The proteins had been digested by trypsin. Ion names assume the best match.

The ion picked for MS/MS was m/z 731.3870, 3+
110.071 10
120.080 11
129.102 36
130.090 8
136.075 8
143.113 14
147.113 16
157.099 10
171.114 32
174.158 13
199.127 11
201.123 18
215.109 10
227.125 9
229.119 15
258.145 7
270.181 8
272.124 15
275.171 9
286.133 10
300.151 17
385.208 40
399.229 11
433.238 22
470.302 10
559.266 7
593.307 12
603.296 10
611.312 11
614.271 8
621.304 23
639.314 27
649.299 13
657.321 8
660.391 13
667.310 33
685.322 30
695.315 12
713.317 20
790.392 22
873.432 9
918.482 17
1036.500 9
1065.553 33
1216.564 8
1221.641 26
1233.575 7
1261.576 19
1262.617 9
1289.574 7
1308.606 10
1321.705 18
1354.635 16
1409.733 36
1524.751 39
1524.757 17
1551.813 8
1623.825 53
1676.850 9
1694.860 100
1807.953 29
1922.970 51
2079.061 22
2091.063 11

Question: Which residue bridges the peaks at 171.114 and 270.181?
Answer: Measured gap 99.067 versus residue mass 99.068: a match to valine (V).

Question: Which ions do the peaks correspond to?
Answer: y1 +K 147.113 | y2 +Q 275.171 | y4 +SA 433.238 | y7 +ELD 790.392 | y8 +K 918.482 | y9 +F 1065.553 | y11 +GV 1221.641 | y13 +ST 1409.733 | y14 +D 1524.757 | y15 +V 1623.825 | y16 +A 1694.860 | y17 +I 1807.953 | y18 +D 1922.970 | y20 +GV 2079.061 | b2 +LG 171.114 | b3 +V 270.181 | b4 +D 385.208 | y1-H2O 129.102 | y2-NH3 258.145 | y16-H2O 1676.850 | internal-GV 157.099 | internal-DI-CO 201.123 | internal-DI 229.119 | internal-GVD 272.124 | imm. F 120.080

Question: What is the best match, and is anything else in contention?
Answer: LGVDIAVDSTGVFKELDSAQK (prob. 0.99)

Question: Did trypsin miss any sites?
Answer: 1 left uncut: after K14.

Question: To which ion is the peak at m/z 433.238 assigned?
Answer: The peak at m/z 433.238 is assigned to y4, which represents the last 4 residues (SAQK), charge 1+.